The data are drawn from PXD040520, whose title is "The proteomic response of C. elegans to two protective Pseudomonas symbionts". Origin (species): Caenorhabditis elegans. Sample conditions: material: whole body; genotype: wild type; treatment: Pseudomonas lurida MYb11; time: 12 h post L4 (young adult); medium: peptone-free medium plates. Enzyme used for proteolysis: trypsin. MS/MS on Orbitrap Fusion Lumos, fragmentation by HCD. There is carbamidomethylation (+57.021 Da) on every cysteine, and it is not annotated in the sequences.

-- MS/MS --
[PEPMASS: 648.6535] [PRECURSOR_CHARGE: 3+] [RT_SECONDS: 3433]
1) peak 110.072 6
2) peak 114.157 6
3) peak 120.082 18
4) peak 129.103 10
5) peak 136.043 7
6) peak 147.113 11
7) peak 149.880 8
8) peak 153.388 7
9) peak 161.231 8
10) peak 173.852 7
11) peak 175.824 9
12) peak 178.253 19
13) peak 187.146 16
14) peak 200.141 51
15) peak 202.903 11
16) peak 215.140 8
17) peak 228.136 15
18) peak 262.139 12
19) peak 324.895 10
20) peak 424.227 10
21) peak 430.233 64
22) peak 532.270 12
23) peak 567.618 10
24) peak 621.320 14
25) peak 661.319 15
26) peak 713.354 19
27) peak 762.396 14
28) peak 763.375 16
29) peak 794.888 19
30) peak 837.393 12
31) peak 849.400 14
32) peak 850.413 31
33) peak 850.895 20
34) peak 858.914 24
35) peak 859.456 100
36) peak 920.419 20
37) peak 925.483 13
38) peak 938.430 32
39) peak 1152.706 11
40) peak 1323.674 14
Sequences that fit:
#1 NIQGHASETFPGKDTVDK (prob. 99%)
Modifications: none
Formula: C83H130N24O30
Monoisotopic mass: 1942.9385 Da
Error: +0.1 ppm
Matched intensity: 65%
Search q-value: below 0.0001
Protein: long-chain-fatty-acid--CoA ligase (acs-4, Q20121)
Residues: 80-97
Taxon: Caenorhabditis elegans
Observed mass: 1942.939 Da
Peak annotations:
y8+: 859.456
y8++: 430.233
a2+: 200.141
b9+: 938.430
y16-NH3++: 850.413
y16++: 858.914
b9-H2O+: 920.419
y15++: 794.888
imm F: 120.082
b2+: 228.136
b6+: 621.320
y7+: 762.396
b5-H2O+: 532.270
y2+: 262.139
b8+: 837.393
y1+: 147.113
y1-H2O+: 129.103
imm H: 110.072